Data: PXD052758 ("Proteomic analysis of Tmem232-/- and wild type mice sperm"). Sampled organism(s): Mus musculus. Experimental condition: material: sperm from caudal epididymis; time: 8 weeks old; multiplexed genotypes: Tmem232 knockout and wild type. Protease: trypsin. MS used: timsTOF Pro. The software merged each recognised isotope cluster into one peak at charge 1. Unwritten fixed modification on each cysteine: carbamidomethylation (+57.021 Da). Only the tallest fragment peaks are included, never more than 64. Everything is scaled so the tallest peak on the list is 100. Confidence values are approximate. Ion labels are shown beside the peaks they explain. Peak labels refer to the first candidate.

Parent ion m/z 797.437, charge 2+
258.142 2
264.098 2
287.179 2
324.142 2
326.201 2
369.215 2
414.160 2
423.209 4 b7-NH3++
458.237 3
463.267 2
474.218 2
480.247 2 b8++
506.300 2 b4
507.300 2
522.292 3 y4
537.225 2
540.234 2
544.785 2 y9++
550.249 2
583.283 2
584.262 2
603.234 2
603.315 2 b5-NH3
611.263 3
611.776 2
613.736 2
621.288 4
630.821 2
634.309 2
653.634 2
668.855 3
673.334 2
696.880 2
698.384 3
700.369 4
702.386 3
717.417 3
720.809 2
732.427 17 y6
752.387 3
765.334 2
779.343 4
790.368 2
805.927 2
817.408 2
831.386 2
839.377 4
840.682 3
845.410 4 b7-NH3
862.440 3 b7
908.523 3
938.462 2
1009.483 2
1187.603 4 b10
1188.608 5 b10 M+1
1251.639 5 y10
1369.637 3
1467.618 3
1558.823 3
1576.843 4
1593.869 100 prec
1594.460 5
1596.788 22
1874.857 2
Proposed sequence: KTLYNNQPIDFLK
Reliability: 99%
Other candidates: none
Modified residues: none
Share of listed intensity explained: 52%
Cleavages seen: 6 of 12
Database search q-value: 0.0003
From protein: Bleomycin hydrolase (Blmh, Q8R016)
Protein's organism: Mus musculus
Precursor neutral mass: 1592.859 Da
Order not shown by the fragments: K1-L3, N5-Q7, F11-K13